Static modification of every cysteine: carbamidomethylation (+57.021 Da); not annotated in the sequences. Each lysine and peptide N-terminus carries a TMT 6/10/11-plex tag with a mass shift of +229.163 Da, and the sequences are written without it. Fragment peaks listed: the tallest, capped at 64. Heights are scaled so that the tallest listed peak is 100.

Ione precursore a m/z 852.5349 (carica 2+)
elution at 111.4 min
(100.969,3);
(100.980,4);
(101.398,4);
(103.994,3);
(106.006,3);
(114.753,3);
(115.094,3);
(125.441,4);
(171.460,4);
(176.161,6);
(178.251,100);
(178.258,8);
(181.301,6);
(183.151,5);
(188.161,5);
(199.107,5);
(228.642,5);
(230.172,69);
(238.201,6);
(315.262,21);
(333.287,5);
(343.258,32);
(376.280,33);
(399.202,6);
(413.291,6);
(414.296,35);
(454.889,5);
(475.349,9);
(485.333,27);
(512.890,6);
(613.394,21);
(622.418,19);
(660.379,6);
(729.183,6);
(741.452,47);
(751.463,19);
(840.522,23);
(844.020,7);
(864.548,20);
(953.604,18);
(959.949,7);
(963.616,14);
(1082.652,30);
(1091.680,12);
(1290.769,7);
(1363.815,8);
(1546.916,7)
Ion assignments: y_1 +K at 376.280; y_2 +V at 475.349; y_3 +F at 622.418; y_4 +E at 751.463; y_5 +L at 864.548; y_6 +V at 963.616; y_7 +Q at 1091.680; y_9 +AQ at 1290.769; b_1 +L at 343.258; b_2 +A at 414.296; b_3 +A at 485.333; b_4 +Q at 613.394; b_5 +Q at 741.452; b_6 +V at 840.522; b_7 +L at 953.604; b_8 +E at 1082.652; a_1 at 315.262; p-NH3++ at 844.020; AAQQ internal at 399.202; tag ion at 230.172
Peptide: LAAQQVLEFVK
Confidence: firm, 99%
Competing matches: none
Mods: only the fixed ones; Elemental formula: C74[13C]8H136N16[15N]2O20; Mass error: +9.7 ppm; Bond coverage: 10 of 10; Taxon: Desulfitobacterium hafniense; Residues whose order the peaks leave open: none

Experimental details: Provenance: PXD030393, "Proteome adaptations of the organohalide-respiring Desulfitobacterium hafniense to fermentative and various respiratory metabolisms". Organism: Desulfitobacterium hafniense DCB-2. Sample details: strain: DCB-2; material: cells; extract: OFF-Gel peptide fraction; fraction: 07. The protein sample was treated with trypsin for digestion. Spectra were recorded on Orbitrap Fusion Lumos using HCD fragmentation.